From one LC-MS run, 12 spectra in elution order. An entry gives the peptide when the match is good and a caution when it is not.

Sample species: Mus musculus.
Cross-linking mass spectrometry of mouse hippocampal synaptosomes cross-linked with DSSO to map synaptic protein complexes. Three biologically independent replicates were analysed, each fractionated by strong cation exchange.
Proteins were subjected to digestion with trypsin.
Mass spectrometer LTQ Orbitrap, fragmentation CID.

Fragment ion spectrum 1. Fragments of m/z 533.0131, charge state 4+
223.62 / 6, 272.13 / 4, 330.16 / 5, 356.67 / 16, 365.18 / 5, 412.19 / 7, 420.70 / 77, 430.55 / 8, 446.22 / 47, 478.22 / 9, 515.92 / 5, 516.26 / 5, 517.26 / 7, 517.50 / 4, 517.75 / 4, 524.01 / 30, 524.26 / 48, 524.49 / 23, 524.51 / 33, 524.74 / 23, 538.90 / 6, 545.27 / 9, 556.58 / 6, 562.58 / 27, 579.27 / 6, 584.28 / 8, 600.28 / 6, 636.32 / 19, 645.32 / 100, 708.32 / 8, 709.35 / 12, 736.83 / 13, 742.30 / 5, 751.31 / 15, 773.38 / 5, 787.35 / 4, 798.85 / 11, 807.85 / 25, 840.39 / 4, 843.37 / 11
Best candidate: DRPSQQQPLRN(+0.98)QTTSSER
Reliability: 55%
Alternatives: DRPSQQQPLRNQ(+0.98)TTSSER 30%; something unlisted 15%
Same sequence; the site is what is uncertain.
Source protein: Casein kinase I isoform gamma-1 (Csnk1g1, Q8BTH8); Species: Mus musculus
Labelled peaks for the first candidate: [(272.13, "b2"), (356.67, "b6^2"), (412.19, "b7-NH3^2"), (420.70, "b7^2"), (430.55, "y11^3"), (478.22, "y4"), (515.92, "y13^3"), (516.26, "y13^3+i"), (517.26, "b9-NH3^2"), (579.27, "y5"), (584.28, "b5"), (636.32, "y11-H2O^2"), (645.32, "y11^2"), (709.35, "y12^2"), (773.38, "y13^2"), (840.39, "b7")]

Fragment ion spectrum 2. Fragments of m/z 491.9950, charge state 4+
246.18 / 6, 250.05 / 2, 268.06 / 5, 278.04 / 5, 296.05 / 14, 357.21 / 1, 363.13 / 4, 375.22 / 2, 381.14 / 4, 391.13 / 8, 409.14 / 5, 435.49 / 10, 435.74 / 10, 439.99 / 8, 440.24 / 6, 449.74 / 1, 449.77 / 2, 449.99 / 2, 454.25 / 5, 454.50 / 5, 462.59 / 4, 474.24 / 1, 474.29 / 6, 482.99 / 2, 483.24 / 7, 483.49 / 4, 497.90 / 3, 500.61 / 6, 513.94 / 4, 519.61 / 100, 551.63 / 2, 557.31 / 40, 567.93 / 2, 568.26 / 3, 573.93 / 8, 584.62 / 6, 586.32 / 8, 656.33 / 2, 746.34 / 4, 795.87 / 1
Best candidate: C(+47.98)GSLGNIHHKPGGGQVEVK
Reliability: 85%
Alternatives: something unlisted 15%
Intensity explained: 83%; Source protein: Microtubule-associated protein tau (Mapt, P10637); Species: Mus musculus
Labelled peaks: [(246.18, "y2"), (268.06, "a3"), (278.04, "b3-H2O"), (296.05, "b3"), (357.21, "y3-H2O"), (375.22, "y3"), (381.14, "a4"), (391.13, "b4-H2O"), (409.14, "b4"), (435.74, "y9^2"), (439.99, "y17^4"), (440.24, "y17^4+i"), (454.25, "y18^4"), (454.50, "y18^4+i"), (462.59, "y13^3"), (474.29, "y4"), (497.90, "b15^3"), (500.61, "y14^3"), (519.61, "y15^3"), (557.31, "y16^3"), (573.93, "b17^3"), (586.32, "y17^3"), (746.34, "b15^2"), (795.87, "b16^2")]

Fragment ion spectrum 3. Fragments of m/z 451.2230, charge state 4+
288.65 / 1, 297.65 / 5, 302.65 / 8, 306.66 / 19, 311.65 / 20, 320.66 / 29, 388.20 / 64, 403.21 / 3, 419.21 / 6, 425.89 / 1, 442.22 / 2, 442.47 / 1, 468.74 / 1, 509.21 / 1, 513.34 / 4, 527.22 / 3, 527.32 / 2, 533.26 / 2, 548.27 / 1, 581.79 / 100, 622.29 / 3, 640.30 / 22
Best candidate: GGHSSTLPESFENKPSK
Reliability: 90%
Alternatives: none
Intensity explained: 82%; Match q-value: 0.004; Source protein: Ankyrin repeat and sterile alpha motif domain-containing protein 1B (Anks1b, Q8BIZ1); Species: Mus musculus
Labelled peaks: [(311.65, "b7-H2O^2"), (320.66, "b7^2"), (388.20, "y10^3"), (425.89, "y11^3"), (468.74, "y8^2"), (509.21, "b6-H2O"), (527.22, "b6"), (533.26, "y9^2"), (581.79, "y10^2"), (622.29, "b7-H2O"), (640.30, "b7")]

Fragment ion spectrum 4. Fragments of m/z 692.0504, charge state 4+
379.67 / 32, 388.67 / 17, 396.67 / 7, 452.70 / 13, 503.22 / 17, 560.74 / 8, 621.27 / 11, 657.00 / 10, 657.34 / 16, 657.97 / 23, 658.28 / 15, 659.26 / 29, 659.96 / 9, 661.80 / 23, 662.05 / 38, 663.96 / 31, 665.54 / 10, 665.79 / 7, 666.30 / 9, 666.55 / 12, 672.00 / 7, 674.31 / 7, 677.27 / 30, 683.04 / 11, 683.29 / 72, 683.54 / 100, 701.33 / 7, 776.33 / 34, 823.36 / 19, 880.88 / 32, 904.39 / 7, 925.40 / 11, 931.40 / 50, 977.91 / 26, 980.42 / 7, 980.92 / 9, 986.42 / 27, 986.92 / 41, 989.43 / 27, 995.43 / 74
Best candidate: RSADC(+57.02)SVQTDDEDNADW(+15.99)EQPVRR
Reliability: 25%
Alternatives: RSADC(+57.02)SVQTDDEDNADWEQP(+15.99)VRR 10%; something unlisted 65%
Same sequence; the site is what is uncertain.
Labelled peaks for the first candidate: [(379.67, "b7-H2O^2"), (388.67, "b7^2"), (452.70, "b8^2"), (503.22, "b9^2"), (560.74, "b10^2"), (621.27, "y15^3"), (659.26, "b6-H2O"), (663.96, "y16^3"), (677.27, "b6"), (701.33, "y11^2"), (776.33, "b7"), (823.36, "y13^2"), (880.88, "y14^2"), (904.39, "b8"), (931.40, "y15^2"), (986.42, "y16-H2O^2"), (986.92, "y16-NH3^2"), (995.43, "y16^2")]

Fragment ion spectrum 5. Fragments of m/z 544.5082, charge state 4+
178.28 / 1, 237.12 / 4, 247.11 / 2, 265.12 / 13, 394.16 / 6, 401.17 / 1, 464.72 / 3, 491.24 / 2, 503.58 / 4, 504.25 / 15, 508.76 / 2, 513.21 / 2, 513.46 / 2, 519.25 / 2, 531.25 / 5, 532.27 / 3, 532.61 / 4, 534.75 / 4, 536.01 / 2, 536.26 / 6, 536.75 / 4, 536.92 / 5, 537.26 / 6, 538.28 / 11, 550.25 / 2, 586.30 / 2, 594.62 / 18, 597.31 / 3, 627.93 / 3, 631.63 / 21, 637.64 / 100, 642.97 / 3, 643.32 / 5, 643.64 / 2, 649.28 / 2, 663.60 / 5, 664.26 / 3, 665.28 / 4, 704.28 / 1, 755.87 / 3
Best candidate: none found

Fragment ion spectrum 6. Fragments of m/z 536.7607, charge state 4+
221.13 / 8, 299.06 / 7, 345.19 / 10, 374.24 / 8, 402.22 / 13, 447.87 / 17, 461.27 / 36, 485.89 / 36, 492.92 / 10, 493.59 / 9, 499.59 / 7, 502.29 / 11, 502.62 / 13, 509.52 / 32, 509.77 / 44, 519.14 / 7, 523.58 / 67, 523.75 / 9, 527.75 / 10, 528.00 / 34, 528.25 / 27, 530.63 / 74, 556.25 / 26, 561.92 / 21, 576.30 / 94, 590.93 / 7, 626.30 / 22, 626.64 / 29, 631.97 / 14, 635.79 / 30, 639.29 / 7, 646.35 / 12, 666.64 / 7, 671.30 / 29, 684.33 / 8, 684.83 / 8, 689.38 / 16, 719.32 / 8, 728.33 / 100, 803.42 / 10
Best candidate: MPPRRDAM(+15.99)PSDANLN(+0.98)SINK
Reliability: 45%
Alternatives: M(+15.99)PPRRDAMPSDANLN(+0.98)SINK 35%; something unlisted 20%
Same sequence; the site is what is uncertain.
Labelled peaks for the first candidate: [(345.19, "y6^2"), (374.24, "y3"), (402.22, "y7^2"), (447.87, "b12^3"), (461.27, "y4"), (485.89, "b13^3"), (523.58, "b14^3"), (561.92, "b15^3"), (576.30, "y5"), (590.93, "b16^3"), (635.79, "b11^2"), (666.64, "b18^3"), (671.30, "b12^2"), (689.38, "y6"), (719.32, "b13-H2O^2"), (728.33, "b13^2"), (803.42, "y7")]

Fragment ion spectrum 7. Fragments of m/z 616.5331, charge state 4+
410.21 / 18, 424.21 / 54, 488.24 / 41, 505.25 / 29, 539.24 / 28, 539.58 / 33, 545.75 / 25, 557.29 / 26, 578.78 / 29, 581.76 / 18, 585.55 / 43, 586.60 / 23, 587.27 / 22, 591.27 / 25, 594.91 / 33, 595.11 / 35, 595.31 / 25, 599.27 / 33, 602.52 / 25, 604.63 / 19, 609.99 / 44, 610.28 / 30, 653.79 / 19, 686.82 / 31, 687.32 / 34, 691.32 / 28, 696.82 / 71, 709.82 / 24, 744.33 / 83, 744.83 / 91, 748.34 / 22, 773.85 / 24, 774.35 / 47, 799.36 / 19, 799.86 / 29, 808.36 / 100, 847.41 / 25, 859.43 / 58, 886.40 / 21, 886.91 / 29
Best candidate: SRC(+57.02)SSIGVQDSEFPDHQPYPR at M+1
Reliability: 90%
Alternatives: none
Intensity explained: 56%; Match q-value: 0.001; Source protein: Disks large-associated protein 2 (Dlgap2, Q8BJ42); Species: Mus musculus
Labelled peaks: [(424.21, "b8^2"), (488.24, "b9^2"), (505.25, "y8^2"), (539.24, "y13^3"), (539.58, "y13^3+i"), (545.75, "b10^2"), (578.78, "y9^2"), (591.27, "y15^3"), (653.79, "b12^2"), (686.82, "y11^2"), (687.32, "y11^2+i"), (691.32, "b6"), (744.33, "y12^2"), (744.83, "y12^2+i"), (748.34, "b7"), (799.36, "y13-H2O^2"), (799.86, "y13-H2O^2+i"), (808.36, "y13^2"), (847.41, "b8"), (886.40, "y15^2"), (886.91, "y15^2+i")]

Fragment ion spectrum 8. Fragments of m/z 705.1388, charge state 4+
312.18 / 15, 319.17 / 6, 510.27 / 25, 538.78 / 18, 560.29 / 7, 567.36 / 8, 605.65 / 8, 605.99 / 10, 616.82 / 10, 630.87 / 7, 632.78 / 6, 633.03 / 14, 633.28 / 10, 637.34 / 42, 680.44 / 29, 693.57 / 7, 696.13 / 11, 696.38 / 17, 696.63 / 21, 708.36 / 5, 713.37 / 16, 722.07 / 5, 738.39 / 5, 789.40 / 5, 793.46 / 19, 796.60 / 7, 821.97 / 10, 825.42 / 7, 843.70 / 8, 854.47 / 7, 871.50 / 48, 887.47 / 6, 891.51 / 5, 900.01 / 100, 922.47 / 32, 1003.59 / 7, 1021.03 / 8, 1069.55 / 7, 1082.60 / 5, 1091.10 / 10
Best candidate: TRPIVLPPETRPLN(+0.98)GVGPPSTPLDHR
Reliability: 95%
Alternatives: none
Intensity explained: 76%; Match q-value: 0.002; Source protein: Semaphorin-4B (Sema4b, Q62179); Species: Mus musculus
Labelled peaks: [(312.18, "y2"), (319.17, "y5^2"), (510.27, "y9^2"), (538.78, "y10^2"), (567.36, "b5"), (605.65, "y17^3"), (605.99, "y17^3+i"), (616.82, "y12^2"), (630.87, "b11^2"), (637.34, "y5"), (680.44, "b6"), (713.37, "y20^3"), (738.39, "y6"), (793.46, "b14^2"), (821.97, "b15^2"), (825.42, "y7"), (871.50, "b16^2"), (900.01, "b17^2"), (922.47, "y8"), (1003.59, "b9"), (1021.03, "y19^2"), (1069.55, "y20^2"), (1082.60, "b21-NH3^2"), (1091.10, "b21^2")]

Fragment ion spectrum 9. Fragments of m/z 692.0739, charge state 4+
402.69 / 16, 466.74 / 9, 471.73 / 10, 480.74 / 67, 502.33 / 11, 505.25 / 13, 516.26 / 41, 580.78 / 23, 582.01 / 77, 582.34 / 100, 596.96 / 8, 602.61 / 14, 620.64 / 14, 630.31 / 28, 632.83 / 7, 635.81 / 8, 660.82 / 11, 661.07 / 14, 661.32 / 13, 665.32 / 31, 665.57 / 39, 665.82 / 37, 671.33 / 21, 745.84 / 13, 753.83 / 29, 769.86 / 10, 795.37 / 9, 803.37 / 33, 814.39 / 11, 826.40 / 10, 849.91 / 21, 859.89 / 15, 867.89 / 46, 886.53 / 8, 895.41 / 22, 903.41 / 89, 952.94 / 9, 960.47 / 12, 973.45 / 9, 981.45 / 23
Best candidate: GRQYPW(+31.99)GVAEVENGEHC(+57.02)DFTILR
Reliability: 40%
Alternatives: something unlisted 60%
Labelled peaks: [(502.33, "y4"), (505.25, "b4"), (745.84, "y12^2"), (795.37, "y13^2"), (859.89, "y14^2"), (895.41, "y15^2"), (973.45, "y17^2")]

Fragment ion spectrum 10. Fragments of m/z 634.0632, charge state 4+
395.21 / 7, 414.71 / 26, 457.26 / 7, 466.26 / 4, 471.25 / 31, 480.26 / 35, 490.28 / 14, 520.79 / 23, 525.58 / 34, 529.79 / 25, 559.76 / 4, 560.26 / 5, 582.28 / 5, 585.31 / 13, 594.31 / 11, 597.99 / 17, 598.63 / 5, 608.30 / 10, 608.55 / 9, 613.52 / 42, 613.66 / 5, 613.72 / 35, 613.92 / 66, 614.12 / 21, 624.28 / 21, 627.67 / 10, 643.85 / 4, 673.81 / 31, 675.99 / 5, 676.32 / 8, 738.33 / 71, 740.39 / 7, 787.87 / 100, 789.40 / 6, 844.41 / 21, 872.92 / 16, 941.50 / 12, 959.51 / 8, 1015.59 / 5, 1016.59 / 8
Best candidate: GRLYPW(+15.99)GIVEVENQAHC(+57.02)DFVK
Reliability: 30%
Alternatives: GRLYP(+15.99)WGIVEVENQAHC(+57.02)DFVK 10%; something unlisted 60%
Same sequence; the site is what is uncertain.
Labelled peaks for the first candidate: [(395.21, "b6^2"), (414.71, "b7-H2O^2"), (471.25, "b8-H2O^2"), (480.26, "b8^2"), (490.28, "b4"), (520.79, "b9-H2O^2"), (525.58, "y13^3"), (529.79, "b9^2"), (559.76, "y9^2"), (560.26, "y9^2+i"), (582.28, "y15^3"), (585.31, "b10-H2O^2"), (594.31, "b10^2"), (624.28, "y10^2"), (643.85, "b11^2"), (673.81, "y11^2"), (675.99, "b17^3"), (676.32, "b17^3+i"), (738.33, "y12^2"), (787.87, "y13^2"), (789.40, "b6"), (844.41, "y14^2"), (872.92, "y15^2"), (941.50, "b8-H2O"), (959.51, "b8")]

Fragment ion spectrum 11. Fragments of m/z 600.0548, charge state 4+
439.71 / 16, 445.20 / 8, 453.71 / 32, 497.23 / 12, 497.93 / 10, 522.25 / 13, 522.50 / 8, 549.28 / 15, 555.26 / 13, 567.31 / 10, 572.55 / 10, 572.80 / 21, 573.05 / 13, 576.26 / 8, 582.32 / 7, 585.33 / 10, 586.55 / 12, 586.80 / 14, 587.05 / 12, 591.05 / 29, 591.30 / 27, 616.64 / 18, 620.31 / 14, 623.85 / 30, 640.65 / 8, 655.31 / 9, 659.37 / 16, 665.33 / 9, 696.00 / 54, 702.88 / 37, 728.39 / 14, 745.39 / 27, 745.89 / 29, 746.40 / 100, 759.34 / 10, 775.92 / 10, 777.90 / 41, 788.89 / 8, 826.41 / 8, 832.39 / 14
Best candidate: ERLMNDFSSALN(+0.98)NFQVVQRK
Reliability: 30%
Alternatives: ERLMNDFSSALNN(+0.98)FQVVQRK 20%; ERLMNDFSSALNNFQ(+0.98)VVQRK 20%; ERLMNDFSSALNNFQVVQ(+0.98)RK 15%; something unlisted 15%
Same sequence; the site is what is uncertain.
Source protein: Syntaxin-12 (Stx12, Q9ER00); Species: Mus musculus
Labelled peaks for the first candidate: [(445.20, "b7-NH3^2"), (453.71, "b7^2"), (497.23, "b8^2"), (497.93, "y13^3"), (567.31, "y9^2"), (576.26, "b10^2"), (623.85, "y10^2"), (659.37, "y11^2"), (702.88, "y12^2"), (746.40, "y13^2"), (759.34, "b6")]

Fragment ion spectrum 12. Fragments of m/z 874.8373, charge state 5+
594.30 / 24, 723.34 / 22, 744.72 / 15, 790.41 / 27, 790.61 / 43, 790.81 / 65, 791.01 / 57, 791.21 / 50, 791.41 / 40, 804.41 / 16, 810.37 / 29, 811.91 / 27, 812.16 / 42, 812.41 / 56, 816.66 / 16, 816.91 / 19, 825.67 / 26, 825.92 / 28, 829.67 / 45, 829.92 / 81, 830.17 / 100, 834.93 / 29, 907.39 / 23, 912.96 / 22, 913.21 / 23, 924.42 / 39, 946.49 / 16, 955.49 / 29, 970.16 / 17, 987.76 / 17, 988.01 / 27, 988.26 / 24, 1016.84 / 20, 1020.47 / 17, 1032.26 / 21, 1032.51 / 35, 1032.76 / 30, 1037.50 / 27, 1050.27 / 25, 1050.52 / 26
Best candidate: unknown